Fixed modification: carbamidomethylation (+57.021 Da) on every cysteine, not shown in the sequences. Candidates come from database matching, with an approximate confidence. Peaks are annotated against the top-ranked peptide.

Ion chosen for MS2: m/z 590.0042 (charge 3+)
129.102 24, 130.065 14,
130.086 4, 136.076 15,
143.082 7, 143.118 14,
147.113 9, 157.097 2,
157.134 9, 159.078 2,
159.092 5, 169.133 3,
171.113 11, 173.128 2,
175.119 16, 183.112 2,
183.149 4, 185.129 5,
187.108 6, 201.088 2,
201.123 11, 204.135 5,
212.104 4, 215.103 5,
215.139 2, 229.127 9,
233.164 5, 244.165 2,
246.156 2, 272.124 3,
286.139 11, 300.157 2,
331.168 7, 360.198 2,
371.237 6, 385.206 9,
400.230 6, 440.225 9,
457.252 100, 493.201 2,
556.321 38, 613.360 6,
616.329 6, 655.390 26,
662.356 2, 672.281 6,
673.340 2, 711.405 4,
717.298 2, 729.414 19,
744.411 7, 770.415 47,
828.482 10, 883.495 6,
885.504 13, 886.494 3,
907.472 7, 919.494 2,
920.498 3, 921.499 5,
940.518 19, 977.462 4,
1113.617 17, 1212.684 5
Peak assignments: 175.119 y1; 246.156 y2; 360.198 y3; 457.252 y4; 229.127 y4(2+); 556.321 y5; 655.390 y6; 770.415 y7; 883.495 y8; 940.518 y9; 616.329 b6; 729.414 b7; 828.482 b8; 885.504 b9; 1113.617 b11; 1212.684 b12; 440.225 y4-NH3; 300.157 b6-NH3(2+); 711.405 b7-H2O; 129.102 internal-VG-CO; 143.118 internal-GI-CO; 157.097 internal-VG; 159.078 internal-TG; 171.113 internal-GI; 187.108 internal-DV-CO; 212.104 internal-PN; 215.103 internal-DV; 286.139 internal-GLD; 385.206 internal-VGLD
ID: VKETTGIVGLDVVPNAR [near certain, 98%]
Formula: C77H134N22O25
Monoisotopic mass: 1766.9890 Da
Precursor error: +1.0 ppm
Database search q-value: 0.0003
Precursor neutral mass: 1766.991 Da

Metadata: The enzyme used for digestion was trypsin. Spectra from Q Exactive HF.